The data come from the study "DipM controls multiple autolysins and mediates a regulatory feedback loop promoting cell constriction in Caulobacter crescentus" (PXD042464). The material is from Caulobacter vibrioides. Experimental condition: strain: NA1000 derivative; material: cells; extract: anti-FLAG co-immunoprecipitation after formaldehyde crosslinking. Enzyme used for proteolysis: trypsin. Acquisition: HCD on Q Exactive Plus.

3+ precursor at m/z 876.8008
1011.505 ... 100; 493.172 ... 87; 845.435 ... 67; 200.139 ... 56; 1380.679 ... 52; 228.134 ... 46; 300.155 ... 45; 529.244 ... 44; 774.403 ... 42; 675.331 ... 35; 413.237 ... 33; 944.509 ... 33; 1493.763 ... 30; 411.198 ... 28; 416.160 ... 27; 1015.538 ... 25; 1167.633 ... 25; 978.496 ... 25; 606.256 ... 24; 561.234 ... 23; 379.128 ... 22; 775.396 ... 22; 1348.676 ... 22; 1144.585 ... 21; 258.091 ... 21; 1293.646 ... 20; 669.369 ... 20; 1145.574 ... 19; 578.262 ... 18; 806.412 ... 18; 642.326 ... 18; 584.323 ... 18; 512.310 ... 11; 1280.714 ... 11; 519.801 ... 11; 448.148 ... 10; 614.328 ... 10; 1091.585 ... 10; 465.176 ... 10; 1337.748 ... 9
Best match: AVEIVQAAQKEIGFEAVAVNEDVAK
P(correct): 99%
Molecular formula: C116H190N30O39
Calculated monoisotopic mass: 2627.3806 Da
Protein match: Aspartokinase (CCNA_00886, A0A0H3C6R1)
Location: 327-351
Residues the ladder does not order: A1-E3, Q6-K10, N20-K25
Peak assignments: y2-H2O (200.14), b3 (300.16), b4 (413.24), b5 (512.31), b10^2 (519.80), b11^2 (584.32), b13^2 (669.37), y6 (675.33), y7 (774.40), y8 (845.44), y9 (944.51), y10 (1015.54), y11 (1144.59), b11 (1167.63), b12 (1280.71), b13 (1337.75), y13 (1348.68)